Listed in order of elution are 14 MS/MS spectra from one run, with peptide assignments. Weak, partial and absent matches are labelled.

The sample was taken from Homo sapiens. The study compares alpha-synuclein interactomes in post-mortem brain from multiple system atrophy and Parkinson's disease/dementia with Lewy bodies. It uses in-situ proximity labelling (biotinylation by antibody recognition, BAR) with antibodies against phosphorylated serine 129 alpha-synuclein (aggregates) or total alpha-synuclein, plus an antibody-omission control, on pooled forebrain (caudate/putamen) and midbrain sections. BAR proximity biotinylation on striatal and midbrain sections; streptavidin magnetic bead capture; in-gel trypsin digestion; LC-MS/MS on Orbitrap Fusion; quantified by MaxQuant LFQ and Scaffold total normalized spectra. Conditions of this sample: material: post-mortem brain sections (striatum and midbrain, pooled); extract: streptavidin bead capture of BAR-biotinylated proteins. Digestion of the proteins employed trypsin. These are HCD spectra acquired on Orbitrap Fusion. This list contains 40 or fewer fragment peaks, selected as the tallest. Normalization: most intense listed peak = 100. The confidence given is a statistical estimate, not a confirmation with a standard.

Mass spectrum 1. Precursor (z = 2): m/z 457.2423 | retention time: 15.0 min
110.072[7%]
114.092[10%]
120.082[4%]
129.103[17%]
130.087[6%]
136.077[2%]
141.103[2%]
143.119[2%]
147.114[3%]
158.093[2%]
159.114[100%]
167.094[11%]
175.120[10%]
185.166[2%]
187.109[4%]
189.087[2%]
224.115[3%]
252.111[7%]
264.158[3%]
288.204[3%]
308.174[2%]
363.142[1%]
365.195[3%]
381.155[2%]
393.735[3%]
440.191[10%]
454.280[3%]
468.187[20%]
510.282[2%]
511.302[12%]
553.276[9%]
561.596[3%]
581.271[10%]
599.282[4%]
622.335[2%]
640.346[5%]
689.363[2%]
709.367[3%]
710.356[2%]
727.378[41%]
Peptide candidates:
1) SVSEGH[+57.0215]LK | 70%
Identified fragments: 159.114 a2; 727.378 y6; 468.187 int. SEGH[+57.0215]; 129.103 y1-H2O; 511.302 y4; 252.111 int. GH[+57.0215]; 110.072 H immonium; 130.087 y1-NH3; 640.346 y5; 187.109 b2; 224.115 int. GH[+57.0215]-CO; 454.280 y3; 147.114 y1; 709.367 y6-H2O; 365.195 int. GH[+57.0215]L; 710.356 y6-NH3; 308.174 int. H[+57.0215]L; 381.155 int. EGH[+57.0215]; 622.335 y5-H2O; 363.142 int. EGH[+57.0215]-H2O

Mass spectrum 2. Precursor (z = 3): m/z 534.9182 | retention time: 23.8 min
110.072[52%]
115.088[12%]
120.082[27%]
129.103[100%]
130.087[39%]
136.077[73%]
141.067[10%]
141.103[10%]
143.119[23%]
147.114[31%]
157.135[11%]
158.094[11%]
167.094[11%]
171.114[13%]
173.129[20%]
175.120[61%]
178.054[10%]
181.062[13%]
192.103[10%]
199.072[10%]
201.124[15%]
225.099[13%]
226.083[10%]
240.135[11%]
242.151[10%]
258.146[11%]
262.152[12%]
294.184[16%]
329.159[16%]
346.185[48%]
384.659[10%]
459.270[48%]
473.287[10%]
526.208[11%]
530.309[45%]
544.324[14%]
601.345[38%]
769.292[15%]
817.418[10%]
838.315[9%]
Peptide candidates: unknown

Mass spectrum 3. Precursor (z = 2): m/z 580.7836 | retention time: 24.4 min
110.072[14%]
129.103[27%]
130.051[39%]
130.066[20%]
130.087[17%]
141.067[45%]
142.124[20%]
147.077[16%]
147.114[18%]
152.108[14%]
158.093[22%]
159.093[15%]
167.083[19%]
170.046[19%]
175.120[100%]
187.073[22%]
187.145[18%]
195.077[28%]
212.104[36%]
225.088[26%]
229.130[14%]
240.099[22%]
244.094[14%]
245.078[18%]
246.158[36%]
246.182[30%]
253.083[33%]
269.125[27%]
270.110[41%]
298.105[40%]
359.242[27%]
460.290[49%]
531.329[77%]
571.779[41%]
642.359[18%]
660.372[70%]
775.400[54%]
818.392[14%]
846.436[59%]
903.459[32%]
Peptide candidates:
1) QE[+57.0215]ADEATLAR | 50%
2) [+57.0215]-QEADEATLAR | 20%
Identified fragments, taking the likeliest candidate: 175.120 y1; 531.329 y5; 660.372 y6; 846.436 y8; 775.400 y7; 460.290 y4; 571.779 parent-H2O^2; 298.105 b2-NH3; 246.158 y2; 359.242 y3; 187.073 int. AD; 158.093 y1-NH3; 245.078 int. DE; 642.359 y6-H2O; 229.130 y2-NH3

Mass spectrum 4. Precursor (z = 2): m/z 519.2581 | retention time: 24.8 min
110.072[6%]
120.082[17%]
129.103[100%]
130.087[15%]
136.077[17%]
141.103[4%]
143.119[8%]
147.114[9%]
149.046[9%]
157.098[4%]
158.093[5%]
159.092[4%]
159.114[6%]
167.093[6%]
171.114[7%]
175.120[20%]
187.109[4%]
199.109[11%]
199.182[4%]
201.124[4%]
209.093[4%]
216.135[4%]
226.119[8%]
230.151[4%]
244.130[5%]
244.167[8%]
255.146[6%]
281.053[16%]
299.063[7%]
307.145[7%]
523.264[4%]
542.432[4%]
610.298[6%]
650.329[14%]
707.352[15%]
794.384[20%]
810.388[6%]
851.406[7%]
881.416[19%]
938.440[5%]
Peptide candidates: no reliable match

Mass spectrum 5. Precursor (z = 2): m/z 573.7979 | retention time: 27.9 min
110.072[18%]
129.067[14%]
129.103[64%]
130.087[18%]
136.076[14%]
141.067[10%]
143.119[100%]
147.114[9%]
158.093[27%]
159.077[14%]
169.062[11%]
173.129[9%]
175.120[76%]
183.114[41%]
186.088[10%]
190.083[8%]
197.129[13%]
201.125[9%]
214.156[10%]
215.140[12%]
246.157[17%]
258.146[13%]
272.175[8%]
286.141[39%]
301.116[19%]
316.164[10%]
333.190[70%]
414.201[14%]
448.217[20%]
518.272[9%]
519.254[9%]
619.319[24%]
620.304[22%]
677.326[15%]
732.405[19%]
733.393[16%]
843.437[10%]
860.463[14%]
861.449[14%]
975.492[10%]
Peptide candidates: none found

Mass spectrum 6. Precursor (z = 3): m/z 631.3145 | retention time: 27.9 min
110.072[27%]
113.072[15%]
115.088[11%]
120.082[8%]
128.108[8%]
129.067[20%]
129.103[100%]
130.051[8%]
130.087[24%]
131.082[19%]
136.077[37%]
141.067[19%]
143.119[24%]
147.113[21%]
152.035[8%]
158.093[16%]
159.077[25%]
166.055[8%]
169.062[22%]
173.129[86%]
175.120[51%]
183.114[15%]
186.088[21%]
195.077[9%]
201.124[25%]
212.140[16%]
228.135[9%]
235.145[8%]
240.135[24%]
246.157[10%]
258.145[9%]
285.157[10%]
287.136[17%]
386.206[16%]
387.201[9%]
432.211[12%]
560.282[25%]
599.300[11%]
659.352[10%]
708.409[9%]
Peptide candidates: no peptide assigned

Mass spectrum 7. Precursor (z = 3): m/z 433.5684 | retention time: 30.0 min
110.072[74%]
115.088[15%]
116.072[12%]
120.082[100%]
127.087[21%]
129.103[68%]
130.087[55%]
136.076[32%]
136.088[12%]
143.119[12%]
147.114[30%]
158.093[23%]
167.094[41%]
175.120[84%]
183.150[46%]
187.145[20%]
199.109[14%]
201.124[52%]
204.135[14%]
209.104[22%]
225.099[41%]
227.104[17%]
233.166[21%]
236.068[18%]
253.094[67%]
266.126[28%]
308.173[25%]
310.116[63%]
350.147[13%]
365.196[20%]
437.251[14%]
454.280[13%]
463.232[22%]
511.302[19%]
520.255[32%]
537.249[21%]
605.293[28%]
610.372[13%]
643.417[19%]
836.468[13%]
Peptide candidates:
1) DHPLPEVAH[+57.0215]VK | 65%
Identified fragments: 110.072 H immonium; 129.103 y1-H2O; 253.094 b2; 130.087 y1-NH3; 225.099 a2; 147.114 y1; 463.232 b4; 365.196 int. VAH[+57.0215]; 511.302 y4; 350.147 b3; 610.372 y5; 836.468 y7

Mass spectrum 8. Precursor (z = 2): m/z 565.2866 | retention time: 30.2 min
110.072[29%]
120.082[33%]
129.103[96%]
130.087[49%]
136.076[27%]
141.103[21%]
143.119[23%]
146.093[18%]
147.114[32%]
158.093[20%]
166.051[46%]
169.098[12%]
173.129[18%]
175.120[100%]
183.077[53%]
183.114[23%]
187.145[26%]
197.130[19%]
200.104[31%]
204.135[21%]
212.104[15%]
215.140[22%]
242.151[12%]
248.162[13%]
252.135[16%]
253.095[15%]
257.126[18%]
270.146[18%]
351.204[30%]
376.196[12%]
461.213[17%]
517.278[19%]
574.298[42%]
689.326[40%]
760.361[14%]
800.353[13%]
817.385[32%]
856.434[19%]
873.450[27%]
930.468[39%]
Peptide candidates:
1) AQLQDLND[+57.0215]R | 70%
Identified fragments: 175.120 y1; 183.077 b2-NH3; 574.298 y4; 689.326 y5; 930.468 y7; 817.385 y6; 200.104 b2; 158.093 y1-NH3; 461.213 y3; 800.353 y6-NH3

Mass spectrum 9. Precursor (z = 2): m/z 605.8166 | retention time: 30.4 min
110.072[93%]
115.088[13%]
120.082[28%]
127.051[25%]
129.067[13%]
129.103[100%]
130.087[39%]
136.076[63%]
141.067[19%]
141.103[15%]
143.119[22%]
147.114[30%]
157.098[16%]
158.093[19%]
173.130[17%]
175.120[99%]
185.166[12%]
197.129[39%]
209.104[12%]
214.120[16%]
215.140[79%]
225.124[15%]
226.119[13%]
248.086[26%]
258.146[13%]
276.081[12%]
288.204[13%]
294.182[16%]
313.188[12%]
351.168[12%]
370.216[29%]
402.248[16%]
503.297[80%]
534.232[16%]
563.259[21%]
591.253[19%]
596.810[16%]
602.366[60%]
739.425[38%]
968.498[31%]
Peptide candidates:
1) ELGD[+57.0215]HVTNLR | 75%
Identified fragments: 175.120 y1; 110.072 H immonium; 503.297 y4; 215.140 a2; 602.366 y5; 739.425 y6; 968.498 y8; 370.216 y6^2; 591.253 b5-H2O; 158.093 y1-NH3; 596.810 parent-H2O^2; 402.248 y3; 225.124 b2-H2O; 288.204 y2

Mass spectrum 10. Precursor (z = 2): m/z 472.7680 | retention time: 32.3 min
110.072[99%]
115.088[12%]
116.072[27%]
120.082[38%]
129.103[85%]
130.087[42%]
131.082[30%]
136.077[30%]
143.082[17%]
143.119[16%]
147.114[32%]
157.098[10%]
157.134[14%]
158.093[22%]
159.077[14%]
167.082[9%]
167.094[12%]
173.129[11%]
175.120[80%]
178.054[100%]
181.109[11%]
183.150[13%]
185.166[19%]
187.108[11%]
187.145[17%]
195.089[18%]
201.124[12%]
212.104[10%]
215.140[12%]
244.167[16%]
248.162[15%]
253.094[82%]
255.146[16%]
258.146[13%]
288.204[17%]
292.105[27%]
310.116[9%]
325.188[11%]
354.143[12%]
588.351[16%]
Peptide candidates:
1) TGAQE[+57.0215]LLR | 25%
2) QDLGDKLR | 10%
Identified fragments, taking the likeliest candidate: 175.120 y1; 131.082 a2; 158.093 y1-NH3; 288.204 y2; 159.077 b2; 212.104 b3-H2O

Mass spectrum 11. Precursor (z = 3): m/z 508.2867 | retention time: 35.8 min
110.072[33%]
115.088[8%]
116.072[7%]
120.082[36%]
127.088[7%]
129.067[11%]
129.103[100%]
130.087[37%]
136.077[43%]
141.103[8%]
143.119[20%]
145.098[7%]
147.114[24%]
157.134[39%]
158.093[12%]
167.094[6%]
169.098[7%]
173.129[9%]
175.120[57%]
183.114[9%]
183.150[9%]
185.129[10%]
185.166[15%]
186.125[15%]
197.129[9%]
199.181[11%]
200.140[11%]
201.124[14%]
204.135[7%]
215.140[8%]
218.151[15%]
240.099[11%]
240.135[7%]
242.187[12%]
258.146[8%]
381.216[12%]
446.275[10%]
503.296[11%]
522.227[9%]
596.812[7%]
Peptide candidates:
1) QEFLTVVKC[+57.0215]SIAK | 15%
2) AIKELGD[+57.0215]HVTNLR | 10%
3) AIKELGDH[+57.0215]VTNLR | 10%
4) AIKE[+57.0215]LGDHVTNLR | 5%
Identified fragments, taking the likeliest candidate: 129.103 y1-H2O; 130.087 y1-NH3; 120.082 F immonium; 147.114 y1; 218.151 y2; 201.124 y2-NH3; 200.140 y2-H2O; 503.296 y9^2; 240.099 b2-H2O; 596.812 b10^2

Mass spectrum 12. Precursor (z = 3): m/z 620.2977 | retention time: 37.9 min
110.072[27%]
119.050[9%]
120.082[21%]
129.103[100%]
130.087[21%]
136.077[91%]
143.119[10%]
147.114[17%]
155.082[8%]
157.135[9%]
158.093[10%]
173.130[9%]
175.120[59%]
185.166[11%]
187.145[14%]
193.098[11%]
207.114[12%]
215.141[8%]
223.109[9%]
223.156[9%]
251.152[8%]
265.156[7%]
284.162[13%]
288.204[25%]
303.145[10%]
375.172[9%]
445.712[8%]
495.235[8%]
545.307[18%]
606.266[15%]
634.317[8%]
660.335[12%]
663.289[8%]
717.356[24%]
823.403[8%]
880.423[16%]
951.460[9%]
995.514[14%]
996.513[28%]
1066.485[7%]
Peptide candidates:
1) QASHAQLGDAYD[+57.0215]QEIR | 70%
Identified fragments: 136.077 Y immonium; 175.120 y1; 110.072 H immonium; 288.204 y2; 717.356 y5; 545.307 y4; 880.423 y6; 606.266 b6-NH3; 303.145 b6-H2O^2; 158.093 y1-NH3; 951.460 y7; 445.712 b9-H2O^2; 495.235 b5; 1066.485 y8

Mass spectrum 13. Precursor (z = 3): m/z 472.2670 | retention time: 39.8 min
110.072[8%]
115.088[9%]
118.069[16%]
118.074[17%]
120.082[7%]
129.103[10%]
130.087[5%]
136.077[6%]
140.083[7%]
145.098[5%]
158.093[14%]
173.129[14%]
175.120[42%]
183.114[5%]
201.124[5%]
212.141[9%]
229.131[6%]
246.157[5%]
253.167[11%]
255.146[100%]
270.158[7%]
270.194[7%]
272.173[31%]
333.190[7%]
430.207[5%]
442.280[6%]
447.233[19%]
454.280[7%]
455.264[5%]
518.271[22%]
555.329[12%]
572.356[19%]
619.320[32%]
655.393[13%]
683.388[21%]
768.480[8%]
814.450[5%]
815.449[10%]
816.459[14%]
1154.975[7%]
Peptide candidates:
1) LRLD[+57.0215]QLTANSAR | 70%
Identified fragments: 175.120 y1; 619.320 y6; 518.271 y5; 683.388 b5; 447.233 y4; 158.093 y1-NH3; 655.393 a5; 555.329 b4; 253.167 b2-NH3; 333.190 y3; 270.194 b2; 229.131 y2-NH3; 246.157 y2; 430.207 y4-NH3

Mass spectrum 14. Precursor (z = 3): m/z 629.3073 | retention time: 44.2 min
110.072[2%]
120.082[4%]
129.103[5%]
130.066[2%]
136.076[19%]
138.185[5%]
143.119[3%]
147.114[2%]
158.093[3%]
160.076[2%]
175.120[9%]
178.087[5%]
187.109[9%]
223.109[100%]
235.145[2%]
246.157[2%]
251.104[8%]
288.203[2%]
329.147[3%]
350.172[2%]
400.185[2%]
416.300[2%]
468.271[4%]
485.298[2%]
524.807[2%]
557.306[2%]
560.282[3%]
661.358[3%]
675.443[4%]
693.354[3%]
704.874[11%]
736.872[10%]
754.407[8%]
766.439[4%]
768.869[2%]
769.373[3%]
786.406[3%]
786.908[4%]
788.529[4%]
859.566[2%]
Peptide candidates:
1) SYVSSGEM[+31.9898]MVGGLAPGRR | 20%
2) SYVSSGEMM[+31.9898]VGGLAPGRR | 15%
Identified fragments, taking the likeliest candidate: 223.109 a2; 136.076 Y immonium; 187.109 int. VS; 175.120 y1; 251.104 b2; 766.439 y8-NH3; 468.271 y4-NH3; 158.093 y1-NH3; 769.373 y15^2 M+1; 768.869 y15^2; 485.298 y4; 350.172 b3